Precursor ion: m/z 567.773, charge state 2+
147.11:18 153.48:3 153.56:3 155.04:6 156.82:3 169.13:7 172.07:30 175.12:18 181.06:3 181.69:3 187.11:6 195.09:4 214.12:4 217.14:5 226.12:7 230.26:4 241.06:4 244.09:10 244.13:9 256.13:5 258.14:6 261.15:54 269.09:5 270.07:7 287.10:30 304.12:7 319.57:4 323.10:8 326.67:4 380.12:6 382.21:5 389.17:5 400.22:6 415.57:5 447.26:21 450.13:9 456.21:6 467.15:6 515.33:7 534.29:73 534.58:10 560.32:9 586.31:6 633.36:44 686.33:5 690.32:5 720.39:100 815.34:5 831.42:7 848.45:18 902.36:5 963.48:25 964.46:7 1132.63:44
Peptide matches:
- GNDQSVSSVNK - confident
Modified residues: none
Calculated mass: 1133.5313 Da
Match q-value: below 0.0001
What each peak is:
147.11 18 y1
153.48 3 n/a
153.56 3 n/a
155.04 6 b2-NH3
156.82 3 n/a
169.13 7 n/a
172.07 30 b2
175.12 18 n/a
181.06 3 n/a
181.69 3 n/a
187.11 6 int(SV)
195.09 4 n/a
214.12 4 int(VN)
217.14 5 n/a
226.12 7 n/a
230.26 4 n/a
241.06 4 n/a
244.09 10 int(DQ)
244.13 9 y2-NH3
256.13 5 n/a
258.14 6 n/a
261.15 54 y2
269.09 5 b3-H2O
270.07 7 b3-NH3
287.10 30 b3
304.12 7 n/a
319.57 4 n/a
323.10 8 n/a
326.67 4 n/a
380.12 6 n/a
382.21 5 n/a
389.17 5 n/a
400.22 6 n/a
415.57 5 n/a
447.26 21 y4
450.13 9 n/a
456.21 6 n/a
467.15 6 n/a
515.33 7 n/a
534.29 73 y5
534.58 10 n/a
560.32 9 n/a
586.31 6 n/a
633.36 44 y6
686.33 5 n/a
690.32 5 n/a
720.39 100 y7
815.34 5 n/a
831.42 7 y8-NH3
848.45 18 y8
902.36 5 n/a
963.48 25 y9
964.46 7 n/a
1132.63 44 n/a

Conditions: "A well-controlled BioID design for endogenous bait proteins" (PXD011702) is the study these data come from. The sample under study is from Homo sapiens. Experimental condition: strain: HCT116; material: cells; treatment: doxorubicin and biotin; dose: doxorubicin 1 µM; biotin 50 µM; time: 24 h; medium: McCoy's 5A with dialyzed FBS; extract: streptavidin enrichment of biotinylated proteins. Cleaved with trypsin. Which instrument? Q Exactive. Charge deconvolution was applied to those fragments whose charge was readable.